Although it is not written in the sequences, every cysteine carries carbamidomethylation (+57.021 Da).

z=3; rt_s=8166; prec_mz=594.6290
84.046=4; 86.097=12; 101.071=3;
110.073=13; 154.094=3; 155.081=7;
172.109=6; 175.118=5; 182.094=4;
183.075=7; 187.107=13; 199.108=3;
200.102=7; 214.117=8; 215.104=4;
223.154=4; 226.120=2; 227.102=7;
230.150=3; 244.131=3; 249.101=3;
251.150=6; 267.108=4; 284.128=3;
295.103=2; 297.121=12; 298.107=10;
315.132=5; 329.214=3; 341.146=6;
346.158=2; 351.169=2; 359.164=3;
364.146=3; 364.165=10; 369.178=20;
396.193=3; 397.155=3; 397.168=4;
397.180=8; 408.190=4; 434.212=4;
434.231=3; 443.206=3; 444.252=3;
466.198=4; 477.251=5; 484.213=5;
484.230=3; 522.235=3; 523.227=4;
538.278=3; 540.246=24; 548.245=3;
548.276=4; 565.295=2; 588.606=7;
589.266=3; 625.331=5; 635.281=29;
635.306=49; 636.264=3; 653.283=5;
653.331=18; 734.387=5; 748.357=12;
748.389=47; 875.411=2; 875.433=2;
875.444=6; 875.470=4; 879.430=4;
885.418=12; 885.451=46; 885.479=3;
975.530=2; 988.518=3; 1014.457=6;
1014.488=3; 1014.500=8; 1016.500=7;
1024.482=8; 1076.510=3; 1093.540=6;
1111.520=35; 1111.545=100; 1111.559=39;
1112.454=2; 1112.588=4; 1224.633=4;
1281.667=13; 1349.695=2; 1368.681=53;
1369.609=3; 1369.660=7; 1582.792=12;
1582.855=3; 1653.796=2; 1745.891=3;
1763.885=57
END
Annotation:
mz,ion
175.12,y1 +R
434.21,y3 +CV
548.28,y4 +N
635.28,y5 +S
748.39,y6 +L
885.45,y7 +H
443.21,y7 2+
1014.49,y8 +E
1111.52,y9 +P
1224.63,y10 +I
1281.67,y11 +G
1368.68,y12 +S
734.39,y13 2+ +V
1582.79,y14 +D
1653.80,y15 +A
200.10,b2 +QA
315.13,b3 +D
1093.54,y9-H2O
182.09,b2-H2O
183.08,b2-NH3
297.12,b3-H2O
298.11,b3-NH3
396.19,b4-H2O
397.17,b4-NH3
484.21,b5-NH3
540.25,b6-H2O
653.33,b7-H2O
879.43,b9-H2O
1016.50,b10-H2O
565.30,b11-H2O 2+
101.07,a1
172.11,a2
588.61,precursor-H2O 3+
187.11,int. VS
199.11,int. PE-CO
215.10,int. DV
223.15,int. HL-CO
226.12,int. VSG-H2O
227.10,int. PE
244.13,int. VSG
249.10,int. EH-H2O
251.15,int. HL
267.11,int. EH
346.16,int. PEH-H2O
359.16,int. DVSG
364.17,int. PEH
477.25,int. IPEH
84.05,immonium E-H2O
86.10,immonium L/I
110.07,immonium H
Proposed peptide: QADVSGIPEHLSNCVR (prob. 0.99)
Modifications: only the fixed ones
Formula: C73H120N24O26S
Calculated mass: 1780.8526 Da
Error: +7.0 ppm
Cleavages seen: 14 of 15
Precursor neutral mass: 1780.865 Da

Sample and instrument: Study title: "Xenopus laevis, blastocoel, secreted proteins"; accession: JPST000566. The biological material was derived from Xenopus laevis. Proteome analysis of blastocoel fluid from Xenopus laevis embryos to identify secreted proteins, using sensitive nanoLC-MS/MS with miniaturized spray columns. Digestion was done with trypsin.